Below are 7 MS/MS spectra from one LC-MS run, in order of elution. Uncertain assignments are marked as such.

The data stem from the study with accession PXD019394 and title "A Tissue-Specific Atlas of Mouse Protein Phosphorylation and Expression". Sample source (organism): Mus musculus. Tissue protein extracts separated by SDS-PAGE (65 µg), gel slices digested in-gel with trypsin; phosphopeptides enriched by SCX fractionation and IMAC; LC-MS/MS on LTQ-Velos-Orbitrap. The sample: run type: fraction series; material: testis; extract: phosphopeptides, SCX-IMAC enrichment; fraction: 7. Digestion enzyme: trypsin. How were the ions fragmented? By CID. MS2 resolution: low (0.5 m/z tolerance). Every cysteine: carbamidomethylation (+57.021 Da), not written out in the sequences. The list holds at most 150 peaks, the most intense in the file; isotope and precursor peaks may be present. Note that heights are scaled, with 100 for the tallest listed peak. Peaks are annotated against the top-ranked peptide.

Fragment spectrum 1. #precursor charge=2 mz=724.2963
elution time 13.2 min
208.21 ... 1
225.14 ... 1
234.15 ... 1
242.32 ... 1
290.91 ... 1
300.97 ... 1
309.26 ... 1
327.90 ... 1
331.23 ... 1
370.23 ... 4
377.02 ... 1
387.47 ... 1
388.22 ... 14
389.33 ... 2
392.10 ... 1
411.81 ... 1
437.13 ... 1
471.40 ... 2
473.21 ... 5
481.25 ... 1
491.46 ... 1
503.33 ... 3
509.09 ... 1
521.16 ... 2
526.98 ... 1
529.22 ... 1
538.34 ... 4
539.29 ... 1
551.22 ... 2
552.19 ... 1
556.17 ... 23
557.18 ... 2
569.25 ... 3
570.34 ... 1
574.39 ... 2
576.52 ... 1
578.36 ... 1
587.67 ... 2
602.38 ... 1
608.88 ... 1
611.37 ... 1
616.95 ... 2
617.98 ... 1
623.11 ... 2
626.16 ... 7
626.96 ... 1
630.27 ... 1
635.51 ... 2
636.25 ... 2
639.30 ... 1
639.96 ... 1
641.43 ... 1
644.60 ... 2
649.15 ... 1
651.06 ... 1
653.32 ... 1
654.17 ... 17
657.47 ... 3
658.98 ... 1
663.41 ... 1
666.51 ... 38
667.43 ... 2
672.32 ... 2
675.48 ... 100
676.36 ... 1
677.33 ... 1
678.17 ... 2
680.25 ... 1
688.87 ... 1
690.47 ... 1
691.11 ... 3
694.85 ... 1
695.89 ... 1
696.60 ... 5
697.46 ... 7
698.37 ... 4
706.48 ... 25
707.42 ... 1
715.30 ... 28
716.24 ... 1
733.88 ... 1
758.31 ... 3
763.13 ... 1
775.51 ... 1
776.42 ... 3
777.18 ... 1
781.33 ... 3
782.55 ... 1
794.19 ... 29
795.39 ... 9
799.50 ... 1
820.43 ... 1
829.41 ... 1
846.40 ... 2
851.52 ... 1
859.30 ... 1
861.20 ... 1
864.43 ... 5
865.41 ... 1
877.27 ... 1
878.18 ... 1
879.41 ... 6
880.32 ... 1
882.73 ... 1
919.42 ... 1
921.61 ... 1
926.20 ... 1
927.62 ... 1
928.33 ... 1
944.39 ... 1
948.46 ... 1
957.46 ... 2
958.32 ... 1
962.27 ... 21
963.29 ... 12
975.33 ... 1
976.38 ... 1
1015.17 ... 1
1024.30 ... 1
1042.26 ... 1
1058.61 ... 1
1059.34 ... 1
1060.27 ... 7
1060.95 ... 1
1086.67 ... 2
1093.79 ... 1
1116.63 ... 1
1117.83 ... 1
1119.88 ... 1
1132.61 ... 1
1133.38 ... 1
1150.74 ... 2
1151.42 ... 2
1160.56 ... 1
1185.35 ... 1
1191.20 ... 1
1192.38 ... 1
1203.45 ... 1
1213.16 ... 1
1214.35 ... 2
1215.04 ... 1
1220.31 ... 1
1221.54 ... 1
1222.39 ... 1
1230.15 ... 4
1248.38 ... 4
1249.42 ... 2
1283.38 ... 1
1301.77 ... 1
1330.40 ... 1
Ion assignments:
675.48: parent-H3PO4^2
794.19: y8
715.30: parent-H2O^2
556.17: b6-H3PO4
962.27: b10-H3PO4
654.17: b6
388.22: y4
963.29: b10-H3PO4 isotope
697.46: y7
1060.27: b10
626.16: a6
879.41: b9
473.21: b5
370.23: y4-H2O
698.37: y7 isotope
1248.38: y12
569.25: y5
781.33: b9-H3PO4
776.42: y8-H2O
636.25: b6-H2O
957.46: y9-H2O
623.11: y6-NH3
389.33: y4 isotope
1249.42: y12 isotope
557.18: b6-H3PO4 isotope
880.32: b9 isotope
570.34: y5 isotope
958.32: y9-H2O isotope
Putative peptide: AKGSET(+79.97)PGAT(+79.97)PGSK
Estimated probability: 98%
Other contenders: none
Formula: C53H92N16O27P2; Calculated mass: 1446.5793 Da; Source protein: Splicing factor 3B subunit 1 (Sf3b1, Q99NB9); Observed mass: 1446.578 Da

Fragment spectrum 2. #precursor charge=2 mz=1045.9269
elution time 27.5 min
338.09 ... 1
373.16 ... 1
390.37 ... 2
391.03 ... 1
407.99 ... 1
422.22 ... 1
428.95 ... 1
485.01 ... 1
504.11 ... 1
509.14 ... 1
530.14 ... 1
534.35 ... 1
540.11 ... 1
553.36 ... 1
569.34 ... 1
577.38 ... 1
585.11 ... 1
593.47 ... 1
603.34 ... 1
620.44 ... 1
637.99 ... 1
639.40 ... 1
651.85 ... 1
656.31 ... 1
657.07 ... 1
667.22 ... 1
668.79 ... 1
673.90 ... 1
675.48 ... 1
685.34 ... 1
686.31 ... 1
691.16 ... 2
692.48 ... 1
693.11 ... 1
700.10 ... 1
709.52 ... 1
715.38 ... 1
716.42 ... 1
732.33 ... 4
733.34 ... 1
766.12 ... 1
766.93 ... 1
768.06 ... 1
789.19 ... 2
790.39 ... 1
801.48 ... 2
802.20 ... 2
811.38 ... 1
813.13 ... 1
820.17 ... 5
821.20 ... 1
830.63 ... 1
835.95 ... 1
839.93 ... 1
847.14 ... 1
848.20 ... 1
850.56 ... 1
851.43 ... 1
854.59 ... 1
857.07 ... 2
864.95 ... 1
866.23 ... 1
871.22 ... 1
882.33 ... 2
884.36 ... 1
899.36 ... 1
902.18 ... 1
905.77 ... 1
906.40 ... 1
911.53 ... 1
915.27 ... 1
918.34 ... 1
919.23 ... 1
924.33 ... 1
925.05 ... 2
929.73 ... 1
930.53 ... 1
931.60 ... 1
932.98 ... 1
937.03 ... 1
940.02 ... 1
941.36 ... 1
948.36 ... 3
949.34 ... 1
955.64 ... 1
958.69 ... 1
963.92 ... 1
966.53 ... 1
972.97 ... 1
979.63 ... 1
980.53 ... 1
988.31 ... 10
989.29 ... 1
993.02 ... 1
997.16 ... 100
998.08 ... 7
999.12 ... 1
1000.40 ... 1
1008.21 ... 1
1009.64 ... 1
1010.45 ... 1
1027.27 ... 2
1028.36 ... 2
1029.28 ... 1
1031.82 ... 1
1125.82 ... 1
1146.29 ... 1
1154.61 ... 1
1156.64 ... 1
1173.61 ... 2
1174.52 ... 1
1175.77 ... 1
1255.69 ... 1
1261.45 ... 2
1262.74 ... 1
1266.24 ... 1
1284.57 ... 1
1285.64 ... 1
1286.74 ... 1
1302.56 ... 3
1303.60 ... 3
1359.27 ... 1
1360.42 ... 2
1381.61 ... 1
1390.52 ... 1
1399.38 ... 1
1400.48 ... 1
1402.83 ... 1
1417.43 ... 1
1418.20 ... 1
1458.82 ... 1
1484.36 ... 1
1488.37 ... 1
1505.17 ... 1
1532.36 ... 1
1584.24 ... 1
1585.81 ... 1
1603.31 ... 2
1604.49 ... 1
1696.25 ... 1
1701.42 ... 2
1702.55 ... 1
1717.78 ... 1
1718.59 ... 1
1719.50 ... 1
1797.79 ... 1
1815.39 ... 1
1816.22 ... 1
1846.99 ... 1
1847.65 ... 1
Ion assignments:
997.16: parent-H3PO4^2
820.17: b7-H3PO4
732.33: y6
1302.56: y11
1303.60: y11 isotope
1027.27: y9-H2O
1261.45: b11-H3PO4
801.48: y14-H3PO4^2
691.16: b6-H3PO4
821.20: b7-H3PO4 isotope
733.34: y6 isotope
Putative peptide: YVES(+79.97)DDEKPTDENVNEK
Estimated probability: 99%
Other contenders: none
Formula: C83H128N21O40P; Calculated mass: 2089.8365 Da; Source protein: Transcriptional regulator ATRX (Atrx, Q61687); Observed mass: 2089.839 Da

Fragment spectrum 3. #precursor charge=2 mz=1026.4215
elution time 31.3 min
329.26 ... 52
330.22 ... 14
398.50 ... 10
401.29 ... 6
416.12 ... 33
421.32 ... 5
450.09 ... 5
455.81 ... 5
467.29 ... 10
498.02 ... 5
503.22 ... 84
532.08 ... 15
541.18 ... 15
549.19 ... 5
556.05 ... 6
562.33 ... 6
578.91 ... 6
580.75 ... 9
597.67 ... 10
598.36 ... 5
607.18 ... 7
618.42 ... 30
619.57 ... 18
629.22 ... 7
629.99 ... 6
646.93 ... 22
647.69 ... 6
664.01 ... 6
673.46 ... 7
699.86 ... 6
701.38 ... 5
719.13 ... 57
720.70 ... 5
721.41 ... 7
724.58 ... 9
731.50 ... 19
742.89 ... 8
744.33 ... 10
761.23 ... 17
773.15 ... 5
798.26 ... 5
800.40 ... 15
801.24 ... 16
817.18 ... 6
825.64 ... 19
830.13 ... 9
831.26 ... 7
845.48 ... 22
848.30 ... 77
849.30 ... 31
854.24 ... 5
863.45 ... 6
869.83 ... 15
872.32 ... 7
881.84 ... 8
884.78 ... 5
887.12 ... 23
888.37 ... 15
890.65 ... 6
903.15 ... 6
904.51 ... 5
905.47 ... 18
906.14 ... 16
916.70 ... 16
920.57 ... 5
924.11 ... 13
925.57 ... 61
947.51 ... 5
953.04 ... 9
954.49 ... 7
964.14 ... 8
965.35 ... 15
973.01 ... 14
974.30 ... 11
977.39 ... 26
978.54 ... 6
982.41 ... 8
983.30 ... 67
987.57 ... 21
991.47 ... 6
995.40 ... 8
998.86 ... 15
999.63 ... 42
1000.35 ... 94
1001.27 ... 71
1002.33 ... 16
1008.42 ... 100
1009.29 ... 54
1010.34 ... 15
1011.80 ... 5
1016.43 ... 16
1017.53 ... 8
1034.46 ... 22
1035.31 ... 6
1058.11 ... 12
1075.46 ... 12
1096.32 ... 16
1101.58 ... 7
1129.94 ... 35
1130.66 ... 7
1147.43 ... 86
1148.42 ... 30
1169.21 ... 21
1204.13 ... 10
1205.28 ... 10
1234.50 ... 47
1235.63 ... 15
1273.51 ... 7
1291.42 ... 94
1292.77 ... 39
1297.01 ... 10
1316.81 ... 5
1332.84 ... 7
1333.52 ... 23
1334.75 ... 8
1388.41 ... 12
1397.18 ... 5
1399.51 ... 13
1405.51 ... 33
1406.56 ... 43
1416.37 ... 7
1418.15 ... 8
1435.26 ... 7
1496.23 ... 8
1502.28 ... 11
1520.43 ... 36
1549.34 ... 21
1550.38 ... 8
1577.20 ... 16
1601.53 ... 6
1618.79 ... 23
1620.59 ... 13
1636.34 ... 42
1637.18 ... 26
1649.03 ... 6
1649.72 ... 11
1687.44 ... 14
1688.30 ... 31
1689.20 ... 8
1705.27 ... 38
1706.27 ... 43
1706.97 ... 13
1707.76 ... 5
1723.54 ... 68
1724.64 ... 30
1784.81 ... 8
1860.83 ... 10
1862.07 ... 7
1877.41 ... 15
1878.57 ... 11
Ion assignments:
1291.42: y13
1000.35: b10-H2O
1147.43: y11
503.22: y5
848.30: y8
1001.27: b10-H2O isotope
1723.54: b17
925.57: y18^2
719.13: y7
329.26: y3
1234.50: y12
1636.34: b16
1520.43: y15
1405.51: y14
416.12: y4
849.30: y8 isotope
1148.42: y11 isotope
1724.64: b17 isotope
1637.18: b16 isotope
977.39: y9
887.12: b9-H2O
1333.52: b13
1034.46: y10
1549.34: b15
905.47: b9
761.23: b7
801.24: b8-NH3
532.08: b5
1235.63: y12 isotope
1388.41: y14-NH3
1075.46: b11
1649.72: y16
744.33: b7-NH3
1550.38: b15 isotope
1416.37: b14-H2O
1273.51: y13-H2O
629.22: b6-H2O
1035.31: y10 isotope
978.54: y9 isotope
Putative peptide: AMAEEDNGSIGEETDSSPGR
Estimated probability: 99%
Other contenders: none
Formula: C79H126N24O38S; Calculated mass: 2050.8386 Da; Source protein: Stromal interaction molecule 1 (Stim1, P70302); Observed mass: 2050.828 Da

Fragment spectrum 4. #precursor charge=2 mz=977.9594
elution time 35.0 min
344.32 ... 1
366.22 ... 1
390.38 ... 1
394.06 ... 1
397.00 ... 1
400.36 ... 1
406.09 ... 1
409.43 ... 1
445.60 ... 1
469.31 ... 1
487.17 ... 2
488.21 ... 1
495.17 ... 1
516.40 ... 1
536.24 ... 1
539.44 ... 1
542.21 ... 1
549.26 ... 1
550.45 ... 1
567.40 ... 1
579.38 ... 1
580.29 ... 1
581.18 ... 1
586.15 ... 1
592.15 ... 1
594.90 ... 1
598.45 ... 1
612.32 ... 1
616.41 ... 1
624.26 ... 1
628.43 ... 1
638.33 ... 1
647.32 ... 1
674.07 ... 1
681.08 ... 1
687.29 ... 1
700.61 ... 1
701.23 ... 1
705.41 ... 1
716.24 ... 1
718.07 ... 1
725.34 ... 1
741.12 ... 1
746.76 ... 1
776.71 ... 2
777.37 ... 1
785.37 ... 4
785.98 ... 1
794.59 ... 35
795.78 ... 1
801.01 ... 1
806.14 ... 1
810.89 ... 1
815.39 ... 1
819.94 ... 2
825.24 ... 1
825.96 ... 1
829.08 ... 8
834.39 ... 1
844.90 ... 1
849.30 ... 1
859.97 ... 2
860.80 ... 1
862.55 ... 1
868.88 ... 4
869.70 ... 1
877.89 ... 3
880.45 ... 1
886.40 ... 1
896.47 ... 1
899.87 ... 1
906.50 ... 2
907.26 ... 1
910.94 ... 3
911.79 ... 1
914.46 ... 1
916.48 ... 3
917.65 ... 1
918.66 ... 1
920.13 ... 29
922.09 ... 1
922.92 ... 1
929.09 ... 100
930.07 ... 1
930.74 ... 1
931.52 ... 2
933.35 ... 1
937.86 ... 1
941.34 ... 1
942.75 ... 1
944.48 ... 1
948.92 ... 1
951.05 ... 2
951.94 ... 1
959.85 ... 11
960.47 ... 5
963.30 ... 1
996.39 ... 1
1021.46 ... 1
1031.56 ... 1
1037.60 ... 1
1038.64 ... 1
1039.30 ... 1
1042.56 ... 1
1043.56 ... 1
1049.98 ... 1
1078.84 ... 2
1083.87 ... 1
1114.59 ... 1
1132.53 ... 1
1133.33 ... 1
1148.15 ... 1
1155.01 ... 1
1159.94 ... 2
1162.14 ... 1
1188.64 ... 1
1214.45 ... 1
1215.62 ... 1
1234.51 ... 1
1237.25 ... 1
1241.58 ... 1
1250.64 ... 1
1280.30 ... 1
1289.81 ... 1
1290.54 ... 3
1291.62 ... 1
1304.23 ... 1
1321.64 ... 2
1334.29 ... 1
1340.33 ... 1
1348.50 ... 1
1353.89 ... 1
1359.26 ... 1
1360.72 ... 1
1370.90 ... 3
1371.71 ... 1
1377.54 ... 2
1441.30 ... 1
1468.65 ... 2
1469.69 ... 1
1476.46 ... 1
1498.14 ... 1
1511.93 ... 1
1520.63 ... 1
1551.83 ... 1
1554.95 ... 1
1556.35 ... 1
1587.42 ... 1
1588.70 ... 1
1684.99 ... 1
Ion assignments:
929.09: parent-H3PO4^2
829.08: y17-H3PO4^2
785.37: y16-H3PO4^2
868.88: y17-H2O^2
916.48: y9
1370.90: b14-H3PO4
1290.54: y13
877.89: y17^2
487.17: y5
776.71: y15-H2O^2
906.50: b9-H2O
1291.62: y13 isotope
1371.71: b14-H3PO4 isotope
917.65: y9 isotope
488.21: y5 isotope
Putative peptide: SLSPLS(+79.97)GTTDTKAESPAGR
Estimated probability: 50%
Other contenders: SLS(+79.97)PLSGTTDTKAESPAGR 45%
Source protein: Apoptotic chromatin condensation inducer in the nucleus (Acin1, Q9JIX8); Observed mass: 1953.904 Da

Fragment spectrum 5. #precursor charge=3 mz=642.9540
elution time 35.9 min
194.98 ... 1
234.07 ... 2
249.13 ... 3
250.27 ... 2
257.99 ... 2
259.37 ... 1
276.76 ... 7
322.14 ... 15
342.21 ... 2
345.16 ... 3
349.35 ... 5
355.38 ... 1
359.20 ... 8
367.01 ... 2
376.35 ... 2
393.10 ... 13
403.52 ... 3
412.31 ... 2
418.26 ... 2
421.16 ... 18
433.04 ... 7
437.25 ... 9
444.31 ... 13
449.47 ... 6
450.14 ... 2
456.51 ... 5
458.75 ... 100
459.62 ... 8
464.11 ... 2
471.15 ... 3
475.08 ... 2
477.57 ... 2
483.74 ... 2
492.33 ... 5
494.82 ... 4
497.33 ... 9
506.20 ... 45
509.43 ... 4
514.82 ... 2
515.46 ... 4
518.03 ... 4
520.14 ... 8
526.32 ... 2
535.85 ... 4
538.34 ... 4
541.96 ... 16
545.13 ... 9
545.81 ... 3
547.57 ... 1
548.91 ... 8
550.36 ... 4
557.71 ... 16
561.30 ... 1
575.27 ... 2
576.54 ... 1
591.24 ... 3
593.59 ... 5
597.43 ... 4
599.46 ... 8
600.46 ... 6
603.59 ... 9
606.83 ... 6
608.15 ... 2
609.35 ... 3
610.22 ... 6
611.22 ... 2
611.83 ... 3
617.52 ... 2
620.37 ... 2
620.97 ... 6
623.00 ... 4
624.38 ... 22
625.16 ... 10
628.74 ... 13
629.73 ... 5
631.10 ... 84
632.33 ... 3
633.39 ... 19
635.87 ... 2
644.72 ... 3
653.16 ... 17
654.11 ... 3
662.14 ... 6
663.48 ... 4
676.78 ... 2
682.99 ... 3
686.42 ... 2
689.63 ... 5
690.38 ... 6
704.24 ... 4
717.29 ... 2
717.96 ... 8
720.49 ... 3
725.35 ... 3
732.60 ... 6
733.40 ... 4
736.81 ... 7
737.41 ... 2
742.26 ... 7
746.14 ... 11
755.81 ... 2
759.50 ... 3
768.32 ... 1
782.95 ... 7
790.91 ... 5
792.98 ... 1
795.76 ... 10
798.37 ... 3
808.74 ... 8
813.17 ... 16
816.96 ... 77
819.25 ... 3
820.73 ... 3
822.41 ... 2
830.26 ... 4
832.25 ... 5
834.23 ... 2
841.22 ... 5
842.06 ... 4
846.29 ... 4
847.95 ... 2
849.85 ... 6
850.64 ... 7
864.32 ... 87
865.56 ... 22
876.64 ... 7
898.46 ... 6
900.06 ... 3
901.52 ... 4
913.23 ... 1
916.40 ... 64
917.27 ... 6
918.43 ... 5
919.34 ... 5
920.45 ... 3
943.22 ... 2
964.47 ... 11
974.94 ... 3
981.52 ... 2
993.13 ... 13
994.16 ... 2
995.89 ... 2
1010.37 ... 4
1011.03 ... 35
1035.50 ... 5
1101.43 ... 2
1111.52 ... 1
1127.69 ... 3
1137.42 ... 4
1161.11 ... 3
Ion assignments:
458.75: y8^2
816.96: y14-H2O^2
916.40: y8
506.20: b8^2
653.16: b5
557.71: y10^2
813.17: b6
444.31: y4
628.74: y11-H2O^2
746.14: y13^2
497.33: b8-H2O^2
548.91: y10-H2O^2
520.14: b4-H2O
917.27: y8 isotope
345.16: y3
654.11: b5 isotope
819.25: y7
Putative peptide: YLCTDCPTPSQCVVAR
Estimated probability: 99%
Other contenders: none
Formula: C79H127N23O27S3; Calculated mass: 1925.8434 Da; Source protein: Piwi-like protein 1 (Piwil1, Q9JMB7); Observed mass: 1925.840 Da

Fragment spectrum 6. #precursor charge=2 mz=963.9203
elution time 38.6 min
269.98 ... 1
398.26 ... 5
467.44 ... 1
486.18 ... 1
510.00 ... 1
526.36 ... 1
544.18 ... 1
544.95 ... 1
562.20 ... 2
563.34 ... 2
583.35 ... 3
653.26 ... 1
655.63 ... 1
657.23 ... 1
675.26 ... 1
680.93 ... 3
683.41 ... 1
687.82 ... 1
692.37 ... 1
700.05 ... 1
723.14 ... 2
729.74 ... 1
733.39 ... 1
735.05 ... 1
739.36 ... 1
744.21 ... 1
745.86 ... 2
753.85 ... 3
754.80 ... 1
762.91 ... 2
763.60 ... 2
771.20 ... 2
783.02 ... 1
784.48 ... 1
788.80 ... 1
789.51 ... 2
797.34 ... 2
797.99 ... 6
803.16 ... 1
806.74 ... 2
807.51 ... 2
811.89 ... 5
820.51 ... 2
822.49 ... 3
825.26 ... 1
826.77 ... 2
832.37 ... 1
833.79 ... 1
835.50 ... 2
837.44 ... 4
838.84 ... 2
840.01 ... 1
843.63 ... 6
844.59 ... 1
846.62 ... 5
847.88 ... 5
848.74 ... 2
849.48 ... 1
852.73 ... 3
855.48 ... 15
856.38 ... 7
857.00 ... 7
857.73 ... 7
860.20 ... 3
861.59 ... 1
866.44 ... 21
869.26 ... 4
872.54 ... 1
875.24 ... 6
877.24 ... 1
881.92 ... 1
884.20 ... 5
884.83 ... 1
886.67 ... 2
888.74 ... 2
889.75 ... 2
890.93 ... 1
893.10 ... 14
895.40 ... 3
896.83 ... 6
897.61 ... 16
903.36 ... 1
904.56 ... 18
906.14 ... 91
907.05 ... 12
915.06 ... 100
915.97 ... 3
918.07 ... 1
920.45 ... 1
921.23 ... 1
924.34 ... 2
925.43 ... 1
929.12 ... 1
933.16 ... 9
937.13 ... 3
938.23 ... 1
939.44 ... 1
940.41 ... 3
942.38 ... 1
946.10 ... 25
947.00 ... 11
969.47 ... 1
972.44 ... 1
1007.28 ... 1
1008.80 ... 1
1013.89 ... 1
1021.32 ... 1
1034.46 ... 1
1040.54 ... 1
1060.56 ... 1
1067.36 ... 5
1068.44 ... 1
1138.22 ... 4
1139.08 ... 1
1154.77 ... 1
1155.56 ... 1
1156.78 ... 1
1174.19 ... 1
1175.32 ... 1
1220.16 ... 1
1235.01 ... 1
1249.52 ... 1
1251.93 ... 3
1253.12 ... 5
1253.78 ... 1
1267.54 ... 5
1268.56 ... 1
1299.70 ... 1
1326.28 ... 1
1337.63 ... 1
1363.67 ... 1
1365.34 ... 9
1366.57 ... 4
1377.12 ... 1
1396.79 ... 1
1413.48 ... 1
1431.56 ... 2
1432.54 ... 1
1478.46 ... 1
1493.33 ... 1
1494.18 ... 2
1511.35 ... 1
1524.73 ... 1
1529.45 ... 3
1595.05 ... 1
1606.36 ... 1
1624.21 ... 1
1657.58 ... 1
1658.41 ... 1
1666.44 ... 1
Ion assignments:
915.06: parent-H3PO4^2
904.56: b15^2
855.48: b15-H3PO4^2
1365.34: b11
1067.36: b8
1267.54: b11-H3PO4
398.26: b3
1138.22: b9
822.49: b7-H3PO4
1529.45: y13
562.20: y5
762.91: b13-H3PO4^2
789.51: y7
1139.08: b9 isotope
1068.44: b8 isotope
1268.56: b11-H3PO4 isotope
Putative peptide: RLKSS(+79.97)TS(+79.97)FANIQENAT
Estimated probability: 30%
Other contenders: RLKS(+79.97)STS(+79.97)FANIQENAT 30%; RLKSST(+79.97)S(+79.97)FANIQENAT 15%; RLKS(+79.97)S(+79.97)TSFANIQENAT 10%
Source protein: Osteopetrosis-associated transmembrane protein 1 (Ostm1, Q8BGT0); Observed mass: 1925.826 Da

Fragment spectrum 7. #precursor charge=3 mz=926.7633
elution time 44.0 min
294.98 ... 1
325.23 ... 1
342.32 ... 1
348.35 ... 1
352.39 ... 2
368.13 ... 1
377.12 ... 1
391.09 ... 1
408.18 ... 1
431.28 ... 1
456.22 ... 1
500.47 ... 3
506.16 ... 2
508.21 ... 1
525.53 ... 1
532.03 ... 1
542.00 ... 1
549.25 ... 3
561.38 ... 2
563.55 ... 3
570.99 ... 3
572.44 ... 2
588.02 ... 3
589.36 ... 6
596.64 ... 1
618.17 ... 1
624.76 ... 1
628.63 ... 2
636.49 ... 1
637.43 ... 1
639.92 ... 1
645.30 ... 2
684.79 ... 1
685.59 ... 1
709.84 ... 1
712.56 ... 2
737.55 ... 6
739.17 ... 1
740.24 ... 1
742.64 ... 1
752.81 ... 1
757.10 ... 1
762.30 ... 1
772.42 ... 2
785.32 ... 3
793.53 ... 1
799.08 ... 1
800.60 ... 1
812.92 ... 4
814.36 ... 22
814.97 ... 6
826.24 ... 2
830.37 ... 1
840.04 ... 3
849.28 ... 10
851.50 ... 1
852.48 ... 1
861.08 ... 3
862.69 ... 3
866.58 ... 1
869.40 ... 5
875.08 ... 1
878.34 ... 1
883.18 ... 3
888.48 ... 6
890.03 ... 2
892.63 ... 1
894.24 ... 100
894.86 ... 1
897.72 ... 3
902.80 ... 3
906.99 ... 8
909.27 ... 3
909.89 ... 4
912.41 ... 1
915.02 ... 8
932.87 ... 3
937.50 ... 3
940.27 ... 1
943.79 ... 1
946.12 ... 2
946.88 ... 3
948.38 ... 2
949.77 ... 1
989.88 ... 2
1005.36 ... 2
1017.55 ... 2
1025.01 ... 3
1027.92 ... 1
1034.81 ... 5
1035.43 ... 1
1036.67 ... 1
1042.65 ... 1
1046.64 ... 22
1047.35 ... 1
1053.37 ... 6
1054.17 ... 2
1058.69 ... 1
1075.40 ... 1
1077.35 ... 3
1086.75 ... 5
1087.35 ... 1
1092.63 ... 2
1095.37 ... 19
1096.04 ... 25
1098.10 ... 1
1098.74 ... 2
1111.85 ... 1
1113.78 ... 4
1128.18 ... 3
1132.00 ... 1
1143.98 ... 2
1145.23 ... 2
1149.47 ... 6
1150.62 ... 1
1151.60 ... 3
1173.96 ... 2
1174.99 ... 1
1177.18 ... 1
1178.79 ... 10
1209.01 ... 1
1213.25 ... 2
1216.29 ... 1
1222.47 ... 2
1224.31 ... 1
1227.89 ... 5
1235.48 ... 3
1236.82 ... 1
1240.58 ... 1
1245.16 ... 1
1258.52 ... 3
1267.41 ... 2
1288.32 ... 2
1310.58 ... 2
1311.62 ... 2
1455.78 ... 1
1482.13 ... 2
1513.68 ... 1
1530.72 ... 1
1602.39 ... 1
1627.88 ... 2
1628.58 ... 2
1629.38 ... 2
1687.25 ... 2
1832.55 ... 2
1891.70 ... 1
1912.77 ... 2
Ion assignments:
894.24: parent-H3PO4^3
1046.64: y22-H3PO4^2
814.36: y17^2
1095.37: y22^2
849.28: y7
1178.79: y24-H3PO4^2
906.99: b19-H2O^2
1149.47: y11
1053.37: b10-H3PO4
589.36: b5
737.55: y15^2
869.40: b8-H2O
1235.48: y25-H3PO4^2
1025.01: b21-H2O^2
549.25: y5
1128.18: y23-H3PO4^2
948.38: y8
1627.88: y17
Putative peptide: LPNTYPNSPS(+79.97)PGPGGLGGSVHYATMAR
Estimated probability: 60%
Other contenders: LPNTYPNS(+79.97)PSPGPGGLGGSVHYATMAR 35%
Source protein: Dedicator of cytokinesis protein 7 (Dock7, Q8R1A4); Observed mass: 2777.268 Da